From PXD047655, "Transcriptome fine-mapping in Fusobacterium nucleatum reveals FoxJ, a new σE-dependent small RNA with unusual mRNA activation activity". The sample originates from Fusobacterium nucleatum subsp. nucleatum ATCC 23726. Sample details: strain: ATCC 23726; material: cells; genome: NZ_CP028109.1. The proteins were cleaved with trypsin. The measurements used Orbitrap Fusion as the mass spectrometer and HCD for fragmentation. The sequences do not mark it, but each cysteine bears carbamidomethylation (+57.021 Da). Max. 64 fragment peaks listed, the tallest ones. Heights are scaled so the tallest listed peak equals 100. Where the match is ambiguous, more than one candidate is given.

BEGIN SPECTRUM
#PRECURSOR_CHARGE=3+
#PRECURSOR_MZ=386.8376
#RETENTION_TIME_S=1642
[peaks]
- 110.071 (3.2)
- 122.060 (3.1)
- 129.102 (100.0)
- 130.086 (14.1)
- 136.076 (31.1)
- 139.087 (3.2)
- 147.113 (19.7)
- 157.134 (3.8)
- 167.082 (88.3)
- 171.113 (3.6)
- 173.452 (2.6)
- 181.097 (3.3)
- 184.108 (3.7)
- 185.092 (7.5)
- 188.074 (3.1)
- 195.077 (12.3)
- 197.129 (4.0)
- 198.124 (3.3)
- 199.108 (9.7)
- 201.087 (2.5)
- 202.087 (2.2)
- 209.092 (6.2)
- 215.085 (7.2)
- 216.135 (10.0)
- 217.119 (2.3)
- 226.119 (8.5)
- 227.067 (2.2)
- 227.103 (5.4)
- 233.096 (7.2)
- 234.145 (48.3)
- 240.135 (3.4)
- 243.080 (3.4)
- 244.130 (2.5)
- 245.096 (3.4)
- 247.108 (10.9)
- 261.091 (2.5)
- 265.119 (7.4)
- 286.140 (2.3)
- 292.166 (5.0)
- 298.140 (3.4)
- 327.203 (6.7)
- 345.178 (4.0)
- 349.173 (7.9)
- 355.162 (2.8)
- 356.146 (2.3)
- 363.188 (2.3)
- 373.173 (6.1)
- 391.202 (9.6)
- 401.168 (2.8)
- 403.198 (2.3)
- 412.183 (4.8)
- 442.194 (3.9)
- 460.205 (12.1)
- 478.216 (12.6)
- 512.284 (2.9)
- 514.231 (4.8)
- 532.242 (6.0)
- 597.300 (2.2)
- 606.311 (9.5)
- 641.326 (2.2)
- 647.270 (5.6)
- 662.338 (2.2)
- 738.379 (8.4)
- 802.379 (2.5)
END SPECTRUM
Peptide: EMEYKEDSK
ID confidence: 0.99
Competing matches: none
Modifications: none | Chemical formula: C48H75N11O20S | Calculated monoisotopic mass: 1157.4911 Da | Share of listed intensity explained: 49% | Backbone bonds with an ion: 6 of 8 | Protein: Electron transfer flavoprotein domain protein (etfB, D5RDU8) | Protein positions: 146-154 | Organism: Fusobacterium nucleatum | Neutral mass: 1157.491 Da | Order not shown by the fragments: E1-M2, E3-Y4
Identified fragments: y1 = 147.113, y2 = 234.145, y3 = 349.173, y4 = 478.216, y5 = 606.311, b2 = 261.091, y1-H2O = 129.102, y1-NH3 = 130.086, y2-H2O = 216.135, y2-NH3 = 217.119, y4-H2O = 460.205, b2-H2O = 243.080, a2 = 233.096, internal KED-H2O = 355.162, internal KED = 373.173, immonium Y = 136.076